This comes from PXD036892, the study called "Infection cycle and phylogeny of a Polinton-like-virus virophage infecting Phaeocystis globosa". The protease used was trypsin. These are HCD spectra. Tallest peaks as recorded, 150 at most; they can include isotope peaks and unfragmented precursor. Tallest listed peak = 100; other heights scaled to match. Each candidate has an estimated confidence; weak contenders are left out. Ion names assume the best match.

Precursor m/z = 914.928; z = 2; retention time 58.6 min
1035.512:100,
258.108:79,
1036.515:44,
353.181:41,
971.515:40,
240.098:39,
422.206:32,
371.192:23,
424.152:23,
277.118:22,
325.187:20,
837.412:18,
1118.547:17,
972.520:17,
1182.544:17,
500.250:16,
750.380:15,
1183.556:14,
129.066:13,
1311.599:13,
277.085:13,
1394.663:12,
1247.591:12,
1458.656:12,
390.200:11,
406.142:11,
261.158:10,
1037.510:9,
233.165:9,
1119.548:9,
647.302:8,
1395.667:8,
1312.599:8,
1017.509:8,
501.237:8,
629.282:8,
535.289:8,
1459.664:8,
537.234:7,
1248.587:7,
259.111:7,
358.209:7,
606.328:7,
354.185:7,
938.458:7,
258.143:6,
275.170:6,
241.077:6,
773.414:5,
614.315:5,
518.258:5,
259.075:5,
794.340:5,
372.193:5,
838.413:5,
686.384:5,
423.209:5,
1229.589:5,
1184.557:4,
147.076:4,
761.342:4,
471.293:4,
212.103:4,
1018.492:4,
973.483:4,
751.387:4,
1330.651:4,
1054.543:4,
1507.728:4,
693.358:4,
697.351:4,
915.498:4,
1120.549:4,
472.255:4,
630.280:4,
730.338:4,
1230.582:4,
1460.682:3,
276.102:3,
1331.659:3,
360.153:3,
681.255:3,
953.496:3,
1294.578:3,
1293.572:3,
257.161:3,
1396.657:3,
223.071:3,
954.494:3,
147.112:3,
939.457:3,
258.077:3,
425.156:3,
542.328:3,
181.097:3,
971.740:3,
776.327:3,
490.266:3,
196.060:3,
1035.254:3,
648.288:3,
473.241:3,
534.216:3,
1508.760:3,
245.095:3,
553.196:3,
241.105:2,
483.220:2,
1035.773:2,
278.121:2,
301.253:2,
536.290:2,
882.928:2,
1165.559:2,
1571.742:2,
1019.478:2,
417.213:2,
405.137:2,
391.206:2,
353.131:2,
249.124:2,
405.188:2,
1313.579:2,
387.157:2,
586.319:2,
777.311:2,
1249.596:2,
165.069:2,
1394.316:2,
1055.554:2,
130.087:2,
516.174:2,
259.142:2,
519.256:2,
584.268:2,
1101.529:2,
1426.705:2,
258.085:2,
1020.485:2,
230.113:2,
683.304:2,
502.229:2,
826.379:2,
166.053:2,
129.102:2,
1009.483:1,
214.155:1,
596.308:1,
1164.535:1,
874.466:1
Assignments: 147.112 y1 +K | 275.170 y2 +Q | 422.206 y3 +M(+15.99) | 535.289 y4 +I | 606.328 y5 +A | 693.358 y6 +S | 750.380 y7 +G | 837.412 y8 +S | 938.458 y9 +T | 1035.512 y10 +P | 1182.544 y11 +M(+15.99) | 1311.599 y12 +E | 1458.656 y13 +F | 1571.742 y14 +I | 258.108 b2 +EQ | 371.192 b3 +I | 518.258 b4 +F | 647.302 b5 +E | 794.340 b6 +M(+15.99) | 129.102 y1-H2O | 130.087 y1-NH3 | 257.161 y2-H2O | 258.143 y2-NH3 | 358.209 y3-CH4SO | 471.293 y4-CH4SO | 542.328 y5-CH4SO | 686.384 y7-CH4SO | 773.414 y8-CH4SO | 874.466 y9-CH4SO | 971.515 y10-CH4SO | 1017.509 y10-H2O | 1018.492 y10-NH3 | 1118.547 y11-CH4SO | 1164.535 y11-H2O | 1247.591 y12-CH4SO | 1293.572 y12-H2O | 1394.663 y13-CH4SO | 240.098 b2-H2O | 353.181 b3-H2O | 500.250 b4-H2O | 501.237 b4-NH3 | 730.338 b6-CH4SO | 776.327 b6-H2O | 777.311 b6-NH3 | 230.113 a2 | 490.266 a4 | 882.928 precursor-CH4SO 2+ | 233.165 int(IF-CO) | 245.095 int(M(+15.99)P) | 249.124 int(FE-CO) | 259.075 int(EM(+15.99)-H2O) | 261.158 int(IF) | 276.102 int(M(+15.99)Q) | 277.085 int(EM(+15.99)) | 277.118 int(FE) | 372.193 int(IFE-H2O) | 390.200 int(IFE) | 406.142 int(FEM(+15.99)-H2O) | 424.152 int(FEM(+15.99)) | 537.234 int(IFEM(+15.99)) | 259.111 b2 isotope | 278.121 int(FE) isotope | 354.185 b3-H2O isotope | 391.206 int(IFE) isotope | 423.209 y3 isotope | 425.156 int(FEM(+15.99)) isotope | 519.256 b4 isotope | 536.290 y4 isotope | 751.387 y7 isotope | 838.413 y8 isotope | 939.457 y9 isotope | 972.520 y10-CH4SO isotope | 1036.515 y10 isotope | 1037.510 y10 2nd isotope | 1119.548 y11-CH4SO isotope | 1120.549 y11-CH4SO 2nd isotope | 1183.556 y11 isotope | 1184.557 y11 2nd isotope | 1248.587 y12-CH4SO isotope | 1249.596 y12-CH4SO 2nd isotope | 1294.578 y12-H2O isotope | 1312.599 y12 isotope | 1395.667 y13-CH4SO isotope | 1459.664 y13 isotope
Possible sequences: {"EQIFEM(+15.99)PTSGSAIM(+15.99)QK": "99%"}
Calculated monoisotopic mass: 1827.8383 Da
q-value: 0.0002
Neutral mass: 1827.841 Da